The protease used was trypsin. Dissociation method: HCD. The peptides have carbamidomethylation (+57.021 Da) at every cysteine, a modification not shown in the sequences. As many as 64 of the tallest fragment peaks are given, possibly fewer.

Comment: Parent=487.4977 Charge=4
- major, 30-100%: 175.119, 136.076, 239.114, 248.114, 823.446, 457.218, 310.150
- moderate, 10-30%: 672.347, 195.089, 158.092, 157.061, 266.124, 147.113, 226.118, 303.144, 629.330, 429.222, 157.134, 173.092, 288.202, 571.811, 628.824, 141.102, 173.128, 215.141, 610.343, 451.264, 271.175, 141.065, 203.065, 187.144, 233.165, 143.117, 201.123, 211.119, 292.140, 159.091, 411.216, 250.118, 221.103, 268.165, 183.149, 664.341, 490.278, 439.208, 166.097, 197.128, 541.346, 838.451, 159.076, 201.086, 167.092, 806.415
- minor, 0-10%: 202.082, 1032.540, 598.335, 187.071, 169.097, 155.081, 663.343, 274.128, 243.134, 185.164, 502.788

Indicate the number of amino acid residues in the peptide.
It contains 15 residues.

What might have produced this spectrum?
  HTAFFSNYRPQFYLR | very high, 99%

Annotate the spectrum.
136.076 is immonium Y; 155.081 is int(TA-H2O); 158.092 is y1-NH3; 173.092 is int(TA); 175.119 is y1; 202.082 is int(SN); 211.119 is a2; 221.103 is b2-H2O; 226.118 is int(PQ); 239.114 is b2; 271.175 is y2-NH3; 288.202 is y2; 292.140 is b3-H2O; 310.150 is b3; 429.222 is a4; 439.208 is b4-H2O; 451.264 is y3; 457.218 is b4; 490.278 is y7²⁺; 571.811 is y8²⁺; 598.335 is y4; 628.824 is y9²⁺; 629.330 is y9²⁺+i; 663.343 is y10-H2O²⁺; 672.347 is y10²⁺; 806.415 is y6-NH3; 823.446 is y6

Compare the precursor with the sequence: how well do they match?
The error is +1.5 ppm relative to the theoretical m/z of 487.4970.

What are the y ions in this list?
y1, y2, y3, y4, y6, y7, y8, y9 and y10.

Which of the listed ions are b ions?
b2, b3 and b4.